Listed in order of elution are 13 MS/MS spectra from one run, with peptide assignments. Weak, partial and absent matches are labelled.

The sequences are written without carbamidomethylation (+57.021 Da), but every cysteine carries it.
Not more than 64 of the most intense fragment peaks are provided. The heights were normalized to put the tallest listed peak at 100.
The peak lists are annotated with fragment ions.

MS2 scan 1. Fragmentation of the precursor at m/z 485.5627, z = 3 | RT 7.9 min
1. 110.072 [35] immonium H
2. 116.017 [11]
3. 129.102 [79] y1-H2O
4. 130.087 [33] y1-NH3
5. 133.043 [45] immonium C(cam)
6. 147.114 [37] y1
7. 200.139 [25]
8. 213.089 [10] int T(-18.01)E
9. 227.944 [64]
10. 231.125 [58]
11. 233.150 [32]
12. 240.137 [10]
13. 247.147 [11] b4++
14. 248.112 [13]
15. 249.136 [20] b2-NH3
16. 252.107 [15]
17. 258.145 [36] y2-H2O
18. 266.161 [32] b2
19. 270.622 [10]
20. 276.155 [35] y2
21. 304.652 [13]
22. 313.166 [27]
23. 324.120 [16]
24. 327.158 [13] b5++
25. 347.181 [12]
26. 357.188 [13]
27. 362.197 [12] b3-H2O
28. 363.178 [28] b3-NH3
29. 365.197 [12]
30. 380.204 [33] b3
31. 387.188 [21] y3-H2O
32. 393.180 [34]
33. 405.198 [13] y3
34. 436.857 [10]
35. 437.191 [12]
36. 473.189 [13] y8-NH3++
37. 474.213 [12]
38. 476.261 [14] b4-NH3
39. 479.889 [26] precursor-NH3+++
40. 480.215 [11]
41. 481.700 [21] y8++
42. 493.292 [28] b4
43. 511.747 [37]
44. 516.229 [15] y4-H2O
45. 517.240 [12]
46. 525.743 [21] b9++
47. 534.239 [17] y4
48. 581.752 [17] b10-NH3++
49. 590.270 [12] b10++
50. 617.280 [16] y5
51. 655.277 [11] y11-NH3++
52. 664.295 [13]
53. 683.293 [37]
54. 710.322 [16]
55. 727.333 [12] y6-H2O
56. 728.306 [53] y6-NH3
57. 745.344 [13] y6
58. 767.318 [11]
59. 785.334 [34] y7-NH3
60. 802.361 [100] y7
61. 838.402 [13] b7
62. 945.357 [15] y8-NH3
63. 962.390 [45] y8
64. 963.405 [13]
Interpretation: KHNLCGQT(-18.01)EEEK
Conf.: fair, 80%
Runners-up: KHNLCGQTE(-18.01)EEK [speculative, 5%]
These differ only in where the modification sits.
Protein: Glutathione S-transferase (LOC101705794, A0AAX6PK27)

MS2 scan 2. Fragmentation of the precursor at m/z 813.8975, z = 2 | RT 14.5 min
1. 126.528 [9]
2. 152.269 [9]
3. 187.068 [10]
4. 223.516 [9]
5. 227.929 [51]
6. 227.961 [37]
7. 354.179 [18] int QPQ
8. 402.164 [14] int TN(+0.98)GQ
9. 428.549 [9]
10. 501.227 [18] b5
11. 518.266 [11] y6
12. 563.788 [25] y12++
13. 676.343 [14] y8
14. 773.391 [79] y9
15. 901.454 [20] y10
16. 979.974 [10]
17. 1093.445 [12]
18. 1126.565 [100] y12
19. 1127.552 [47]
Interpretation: VTN(+0.98)GQPQQPASGAASGR
Conf.: good, 85%
Runners-up: VTNGQ(+0.98)PQQPASGAASGR [speculative, 5%]
Monoisotopic mass: 1625.7758 Da; Protein: Synaptosomal-associated protein (Snap23, G5BM31)

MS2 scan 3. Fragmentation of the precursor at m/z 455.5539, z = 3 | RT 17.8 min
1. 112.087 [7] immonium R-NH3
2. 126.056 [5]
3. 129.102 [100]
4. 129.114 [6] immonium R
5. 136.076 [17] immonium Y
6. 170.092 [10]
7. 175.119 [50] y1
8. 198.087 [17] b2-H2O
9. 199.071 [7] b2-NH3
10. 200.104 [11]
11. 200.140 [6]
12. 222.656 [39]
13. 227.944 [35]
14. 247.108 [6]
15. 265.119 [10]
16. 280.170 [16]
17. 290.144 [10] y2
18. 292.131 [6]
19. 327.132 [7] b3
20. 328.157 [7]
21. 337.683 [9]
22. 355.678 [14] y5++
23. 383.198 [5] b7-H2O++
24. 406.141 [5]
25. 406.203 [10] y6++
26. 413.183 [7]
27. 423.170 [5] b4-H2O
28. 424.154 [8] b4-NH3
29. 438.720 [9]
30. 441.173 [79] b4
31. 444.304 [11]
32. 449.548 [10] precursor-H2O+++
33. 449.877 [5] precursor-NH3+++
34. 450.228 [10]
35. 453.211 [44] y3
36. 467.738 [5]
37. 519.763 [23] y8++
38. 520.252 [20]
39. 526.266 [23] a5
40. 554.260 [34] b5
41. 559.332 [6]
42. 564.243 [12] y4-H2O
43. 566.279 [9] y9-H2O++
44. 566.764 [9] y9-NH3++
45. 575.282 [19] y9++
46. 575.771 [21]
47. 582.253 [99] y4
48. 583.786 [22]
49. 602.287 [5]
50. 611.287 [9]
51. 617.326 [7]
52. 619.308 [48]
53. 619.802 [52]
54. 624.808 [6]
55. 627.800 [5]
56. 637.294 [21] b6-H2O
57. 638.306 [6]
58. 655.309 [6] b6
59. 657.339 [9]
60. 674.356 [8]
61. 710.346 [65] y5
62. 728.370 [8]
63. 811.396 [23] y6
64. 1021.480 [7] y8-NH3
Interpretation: QSE(-18.01)NLTKEYDR
Conf.: good, 85%
Monoisotopic mass: 1363.6368 Da; Protein: B-cell receptor-associated protein (Bcap31, A0AAX6SFM9)

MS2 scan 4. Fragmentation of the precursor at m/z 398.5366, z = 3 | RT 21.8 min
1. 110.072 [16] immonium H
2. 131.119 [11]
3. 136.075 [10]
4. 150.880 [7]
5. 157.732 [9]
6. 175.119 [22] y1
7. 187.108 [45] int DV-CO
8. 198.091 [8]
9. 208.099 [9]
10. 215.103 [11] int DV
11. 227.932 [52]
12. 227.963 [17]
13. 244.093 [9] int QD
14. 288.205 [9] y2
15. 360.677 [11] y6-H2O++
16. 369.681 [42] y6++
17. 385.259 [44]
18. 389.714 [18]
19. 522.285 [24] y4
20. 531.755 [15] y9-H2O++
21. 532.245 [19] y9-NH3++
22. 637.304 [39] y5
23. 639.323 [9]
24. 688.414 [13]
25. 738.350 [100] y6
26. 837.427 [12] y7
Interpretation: LQDVTDD(-18.01)HIR
Conf.: fair, 80%
Runners-up: LQDVTD(-18.01)DHIR [speculative, 5%]
These differ only in where the modification sits.

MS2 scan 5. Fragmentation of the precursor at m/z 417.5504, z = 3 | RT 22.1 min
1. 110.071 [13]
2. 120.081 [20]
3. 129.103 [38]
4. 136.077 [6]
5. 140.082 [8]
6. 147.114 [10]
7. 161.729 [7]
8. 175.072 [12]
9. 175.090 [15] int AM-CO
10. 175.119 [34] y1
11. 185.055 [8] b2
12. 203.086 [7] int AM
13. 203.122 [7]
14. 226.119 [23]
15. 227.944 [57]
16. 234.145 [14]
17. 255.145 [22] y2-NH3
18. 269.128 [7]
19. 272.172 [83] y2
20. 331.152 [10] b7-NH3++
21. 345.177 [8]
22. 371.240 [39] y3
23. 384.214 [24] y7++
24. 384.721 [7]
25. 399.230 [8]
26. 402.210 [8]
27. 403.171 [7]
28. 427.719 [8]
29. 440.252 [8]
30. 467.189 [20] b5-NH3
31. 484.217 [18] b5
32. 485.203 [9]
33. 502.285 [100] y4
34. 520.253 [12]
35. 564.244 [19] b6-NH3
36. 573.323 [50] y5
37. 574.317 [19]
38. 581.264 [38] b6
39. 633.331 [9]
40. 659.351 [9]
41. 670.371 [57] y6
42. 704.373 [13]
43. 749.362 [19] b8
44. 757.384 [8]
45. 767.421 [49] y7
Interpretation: DS(-18.01)GNKPPAMVPR
Conf.: tentative, 45%
Runners-up: D(-18.01)SGNKPPAMVPR [speculative, 35%]
These differ only in where the modification sits.
Protein: Glutathione S-transferase kappa (Gstk1, A0AAX6RII6)

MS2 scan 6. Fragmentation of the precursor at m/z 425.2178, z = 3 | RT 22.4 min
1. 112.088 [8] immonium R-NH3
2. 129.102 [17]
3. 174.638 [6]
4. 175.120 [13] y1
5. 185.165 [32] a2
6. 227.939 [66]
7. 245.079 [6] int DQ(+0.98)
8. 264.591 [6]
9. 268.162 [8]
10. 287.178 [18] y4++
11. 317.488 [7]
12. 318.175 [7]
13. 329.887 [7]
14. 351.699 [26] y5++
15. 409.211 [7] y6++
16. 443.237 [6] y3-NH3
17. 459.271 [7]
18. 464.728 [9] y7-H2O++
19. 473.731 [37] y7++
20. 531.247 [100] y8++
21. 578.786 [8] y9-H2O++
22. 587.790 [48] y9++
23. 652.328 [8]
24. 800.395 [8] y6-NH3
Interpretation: VIDQ(+0.98)DEIRER
Conf.: firm, 99%
Monoisotopic mass: 1272.6310 Da

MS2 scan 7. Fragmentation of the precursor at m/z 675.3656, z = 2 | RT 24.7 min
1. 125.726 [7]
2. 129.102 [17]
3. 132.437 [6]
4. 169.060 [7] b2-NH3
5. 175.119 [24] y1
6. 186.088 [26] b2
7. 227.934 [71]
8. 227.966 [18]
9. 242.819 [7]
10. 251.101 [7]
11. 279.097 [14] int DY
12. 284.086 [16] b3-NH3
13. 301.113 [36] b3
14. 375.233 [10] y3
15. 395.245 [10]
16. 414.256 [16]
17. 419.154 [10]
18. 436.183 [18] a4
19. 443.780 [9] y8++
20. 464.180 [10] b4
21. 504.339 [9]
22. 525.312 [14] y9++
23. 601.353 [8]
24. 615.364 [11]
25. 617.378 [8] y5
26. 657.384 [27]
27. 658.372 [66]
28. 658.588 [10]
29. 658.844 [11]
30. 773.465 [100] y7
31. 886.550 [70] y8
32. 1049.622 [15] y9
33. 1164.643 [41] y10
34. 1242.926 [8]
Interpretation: GQDYLVGNKLSR
Conf.: firm, 99%
Monoisotopic mass: 1348.7099 Da; Protein: Glutathione S-transferase (LOC101714852, G5BC72)

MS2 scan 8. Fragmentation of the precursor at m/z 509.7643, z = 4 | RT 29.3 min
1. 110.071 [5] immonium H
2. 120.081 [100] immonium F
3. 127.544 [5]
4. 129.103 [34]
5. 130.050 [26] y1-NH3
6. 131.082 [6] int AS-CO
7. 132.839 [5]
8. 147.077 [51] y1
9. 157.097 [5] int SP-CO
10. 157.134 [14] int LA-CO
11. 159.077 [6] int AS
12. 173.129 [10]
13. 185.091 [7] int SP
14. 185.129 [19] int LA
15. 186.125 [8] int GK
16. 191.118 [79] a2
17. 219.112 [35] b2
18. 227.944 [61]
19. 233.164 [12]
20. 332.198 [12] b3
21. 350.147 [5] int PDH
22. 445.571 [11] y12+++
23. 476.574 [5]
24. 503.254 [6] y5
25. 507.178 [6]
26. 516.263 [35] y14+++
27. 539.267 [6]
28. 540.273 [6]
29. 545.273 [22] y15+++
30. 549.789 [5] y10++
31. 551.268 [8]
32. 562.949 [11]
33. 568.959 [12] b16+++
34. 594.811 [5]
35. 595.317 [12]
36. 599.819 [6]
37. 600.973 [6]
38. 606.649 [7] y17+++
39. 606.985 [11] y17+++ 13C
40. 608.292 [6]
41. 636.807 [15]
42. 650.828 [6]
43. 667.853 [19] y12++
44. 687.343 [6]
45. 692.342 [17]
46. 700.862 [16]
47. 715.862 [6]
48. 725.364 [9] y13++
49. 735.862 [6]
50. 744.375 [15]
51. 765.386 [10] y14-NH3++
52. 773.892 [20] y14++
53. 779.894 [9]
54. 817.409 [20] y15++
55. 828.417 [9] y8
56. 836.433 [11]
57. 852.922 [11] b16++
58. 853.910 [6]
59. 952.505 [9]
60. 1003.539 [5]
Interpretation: AFLASPDHVNRPIN(+0.98)GNGKQ
Conf.: fair, 80%
Runners-up: AFLASPDHVNRPINGN(+0.98)GKQ [speculative, 10%]
These differ only in where the modification sits.

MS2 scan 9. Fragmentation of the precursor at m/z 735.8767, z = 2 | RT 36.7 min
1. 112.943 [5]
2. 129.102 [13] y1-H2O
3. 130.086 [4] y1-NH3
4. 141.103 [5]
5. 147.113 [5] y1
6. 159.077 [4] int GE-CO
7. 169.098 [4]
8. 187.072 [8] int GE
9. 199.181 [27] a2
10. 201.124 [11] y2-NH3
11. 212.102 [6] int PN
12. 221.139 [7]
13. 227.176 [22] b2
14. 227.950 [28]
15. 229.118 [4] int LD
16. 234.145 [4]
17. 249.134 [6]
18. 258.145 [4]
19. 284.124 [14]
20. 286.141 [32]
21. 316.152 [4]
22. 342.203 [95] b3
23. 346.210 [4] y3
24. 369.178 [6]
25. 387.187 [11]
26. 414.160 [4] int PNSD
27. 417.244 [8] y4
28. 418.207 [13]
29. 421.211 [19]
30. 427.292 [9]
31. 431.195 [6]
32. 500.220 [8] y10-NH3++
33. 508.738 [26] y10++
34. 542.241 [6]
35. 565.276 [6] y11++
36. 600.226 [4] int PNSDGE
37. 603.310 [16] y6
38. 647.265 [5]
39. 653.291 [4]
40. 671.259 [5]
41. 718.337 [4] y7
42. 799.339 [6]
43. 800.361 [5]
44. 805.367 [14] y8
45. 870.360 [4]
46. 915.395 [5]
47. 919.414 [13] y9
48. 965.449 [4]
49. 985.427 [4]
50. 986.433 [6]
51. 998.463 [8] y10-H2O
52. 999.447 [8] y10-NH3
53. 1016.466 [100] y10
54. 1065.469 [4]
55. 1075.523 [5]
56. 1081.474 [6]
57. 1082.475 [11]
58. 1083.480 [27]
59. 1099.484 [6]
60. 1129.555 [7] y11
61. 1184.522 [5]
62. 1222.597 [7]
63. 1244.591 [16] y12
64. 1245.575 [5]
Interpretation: LLDLPNSDGEAQAK
Conf.: firm, 99%
Monoisotopic mass: 1469.7362 Da; Protein: 3-hydroxyacyl-CoA dehydrogenase type-2 (Hsd17b10, G5BAY5)

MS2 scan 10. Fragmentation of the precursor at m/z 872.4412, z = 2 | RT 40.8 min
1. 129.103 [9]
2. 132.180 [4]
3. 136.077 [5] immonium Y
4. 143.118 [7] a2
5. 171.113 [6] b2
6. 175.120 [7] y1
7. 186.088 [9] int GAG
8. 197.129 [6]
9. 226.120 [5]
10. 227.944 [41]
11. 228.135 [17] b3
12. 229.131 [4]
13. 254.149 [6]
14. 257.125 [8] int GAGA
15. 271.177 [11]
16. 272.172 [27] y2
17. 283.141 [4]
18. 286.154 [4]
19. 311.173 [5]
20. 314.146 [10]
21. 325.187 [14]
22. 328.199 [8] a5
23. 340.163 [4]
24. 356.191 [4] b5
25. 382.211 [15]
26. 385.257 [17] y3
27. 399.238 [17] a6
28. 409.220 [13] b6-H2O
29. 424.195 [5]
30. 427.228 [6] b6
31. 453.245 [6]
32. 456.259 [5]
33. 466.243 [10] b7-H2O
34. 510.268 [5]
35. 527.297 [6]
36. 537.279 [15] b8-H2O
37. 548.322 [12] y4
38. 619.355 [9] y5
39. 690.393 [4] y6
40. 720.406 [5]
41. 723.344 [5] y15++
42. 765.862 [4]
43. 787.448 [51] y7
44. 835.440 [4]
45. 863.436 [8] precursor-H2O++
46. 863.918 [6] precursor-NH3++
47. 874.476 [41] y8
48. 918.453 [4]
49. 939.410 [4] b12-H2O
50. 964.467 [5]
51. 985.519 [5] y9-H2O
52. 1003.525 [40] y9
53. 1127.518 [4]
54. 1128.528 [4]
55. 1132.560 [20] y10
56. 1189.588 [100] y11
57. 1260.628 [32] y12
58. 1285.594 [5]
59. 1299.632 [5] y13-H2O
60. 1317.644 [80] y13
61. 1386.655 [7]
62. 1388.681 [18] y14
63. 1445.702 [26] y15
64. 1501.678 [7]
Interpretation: GLGAGAGAGEESPAAYLPR
Conf.: fair, 75%

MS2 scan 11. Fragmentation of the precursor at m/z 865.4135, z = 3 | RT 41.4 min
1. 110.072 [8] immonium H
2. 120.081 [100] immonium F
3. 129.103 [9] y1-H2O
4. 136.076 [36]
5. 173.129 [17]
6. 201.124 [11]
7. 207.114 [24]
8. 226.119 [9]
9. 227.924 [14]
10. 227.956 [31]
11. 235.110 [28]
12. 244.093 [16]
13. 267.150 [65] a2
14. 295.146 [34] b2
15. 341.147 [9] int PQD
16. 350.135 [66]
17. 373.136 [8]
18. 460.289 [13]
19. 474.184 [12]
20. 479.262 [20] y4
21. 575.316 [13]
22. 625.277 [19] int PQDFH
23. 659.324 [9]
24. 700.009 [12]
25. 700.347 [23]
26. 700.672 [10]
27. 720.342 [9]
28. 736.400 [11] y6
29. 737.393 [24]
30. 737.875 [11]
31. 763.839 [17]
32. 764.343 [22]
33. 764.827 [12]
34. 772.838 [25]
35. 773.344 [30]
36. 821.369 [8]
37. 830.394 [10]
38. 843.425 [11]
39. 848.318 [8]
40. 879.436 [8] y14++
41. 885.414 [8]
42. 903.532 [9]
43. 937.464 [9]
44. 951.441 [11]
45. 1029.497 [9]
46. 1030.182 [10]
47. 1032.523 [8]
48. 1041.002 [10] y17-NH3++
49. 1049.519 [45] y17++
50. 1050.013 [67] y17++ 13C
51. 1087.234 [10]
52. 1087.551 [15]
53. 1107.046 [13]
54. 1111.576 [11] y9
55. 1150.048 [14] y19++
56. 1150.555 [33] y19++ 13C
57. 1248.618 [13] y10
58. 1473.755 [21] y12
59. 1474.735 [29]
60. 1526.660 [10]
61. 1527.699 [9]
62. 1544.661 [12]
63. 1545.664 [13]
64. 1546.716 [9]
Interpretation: FFSNPQDFHPQHFLDEKGQFK picked at isotope +1
Conf.: tentative, 55%
Runners-up: FFSN(+0.98)PQDFHPQHFLDEKGQFK [speculative, 15%]; FFSNPQDFHPQ(+0.98)HFLDEKGQFK [speculative, 15%]; FFSNPQ(+0.98)DFHPQHFLDEKGQFK [speculative, 5%]

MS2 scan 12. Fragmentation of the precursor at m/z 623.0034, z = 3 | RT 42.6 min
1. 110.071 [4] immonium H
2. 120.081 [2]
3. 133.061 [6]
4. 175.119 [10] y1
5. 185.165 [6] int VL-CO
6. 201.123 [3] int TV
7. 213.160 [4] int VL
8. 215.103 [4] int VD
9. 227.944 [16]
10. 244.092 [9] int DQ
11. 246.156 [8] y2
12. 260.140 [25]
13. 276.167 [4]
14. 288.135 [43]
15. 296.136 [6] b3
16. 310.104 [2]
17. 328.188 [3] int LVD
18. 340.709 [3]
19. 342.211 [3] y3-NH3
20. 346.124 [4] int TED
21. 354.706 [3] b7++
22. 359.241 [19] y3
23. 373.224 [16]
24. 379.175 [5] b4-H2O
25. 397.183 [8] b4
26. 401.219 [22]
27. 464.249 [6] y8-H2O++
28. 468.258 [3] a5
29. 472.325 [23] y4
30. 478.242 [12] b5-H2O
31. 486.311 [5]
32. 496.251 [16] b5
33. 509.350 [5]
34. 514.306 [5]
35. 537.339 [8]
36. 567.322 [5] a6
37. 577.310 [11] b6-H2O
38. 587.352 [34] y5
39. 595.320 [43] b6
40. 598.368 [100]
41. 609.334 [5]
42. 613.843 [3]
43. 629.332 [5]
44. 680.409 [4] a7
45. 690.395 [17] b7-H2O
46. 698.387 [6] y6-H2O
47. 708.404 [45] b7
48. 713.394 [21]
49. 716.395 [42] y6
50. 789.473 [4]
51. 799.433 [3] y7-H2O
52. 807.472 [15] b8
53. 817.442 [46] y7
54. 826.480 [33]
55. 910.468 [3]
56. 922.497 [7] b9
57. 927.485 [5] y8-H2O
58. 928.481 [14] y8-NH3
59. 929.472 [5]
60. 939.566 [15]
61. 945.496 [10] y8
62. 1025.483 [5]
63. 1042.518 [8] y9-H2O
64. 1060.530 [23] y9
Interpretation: TGHTVVLVDQTEDILAR
Conf.: firm, 99%
Monoisotopic mass: 1865.9847 Da

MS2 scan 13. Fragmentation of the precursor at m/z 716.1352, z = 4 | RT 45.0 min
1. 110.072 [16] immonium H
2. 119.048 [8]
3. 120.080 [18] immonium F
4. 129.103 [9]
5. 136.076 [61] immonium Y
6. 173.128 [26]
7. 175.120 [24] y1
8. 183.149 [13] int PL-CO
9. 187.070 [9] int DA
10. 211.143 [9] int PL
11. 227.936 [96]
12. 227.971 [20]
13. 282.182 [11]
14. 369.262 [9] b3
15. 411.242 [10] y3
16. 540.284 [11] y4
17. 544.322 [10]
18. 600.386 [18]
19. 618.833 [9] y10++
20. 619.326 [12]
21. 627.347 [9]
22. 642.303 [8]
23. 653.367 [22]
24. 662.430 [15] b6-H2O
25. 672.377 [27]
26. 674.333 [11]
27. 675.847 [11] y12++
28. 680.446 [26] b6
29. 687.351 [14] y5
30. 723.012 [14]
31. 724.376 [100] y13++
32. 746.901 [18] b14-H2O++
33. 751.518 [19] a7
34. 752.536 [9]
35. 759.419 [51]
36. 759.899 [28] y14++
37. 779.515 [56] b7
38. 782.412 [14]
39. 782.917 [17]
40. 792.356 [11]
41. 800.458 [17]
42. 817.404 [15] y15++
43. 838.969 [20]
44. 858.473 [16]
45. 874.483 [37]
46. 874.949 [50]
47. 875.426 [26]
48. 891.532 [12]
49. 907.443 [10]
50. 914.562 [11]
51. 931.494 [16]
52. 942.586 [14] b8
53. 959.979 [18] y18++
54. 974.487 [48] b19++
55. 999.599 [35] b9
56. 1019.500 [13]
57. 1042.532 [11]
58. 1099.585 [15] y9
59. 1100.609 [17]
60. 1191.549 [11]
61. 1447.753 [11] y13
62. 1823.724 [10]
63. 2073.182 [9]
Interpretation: VIRPLTVYGLDDAPGGHGEILFEHVR picked at isotope +1
Conf.: firm, 99%
Monoisotopic mass: 2859.5032 Da

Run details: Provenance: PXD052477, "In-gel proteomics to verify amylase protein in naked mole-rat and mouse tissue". The study's record names Mus musculus and Heterocephalus glaber. The sample: extract: in-gel tryptic digest. Proteolysis: trypsin. Fragmentation: HCD; instrument: Orbitrap Exploris 480.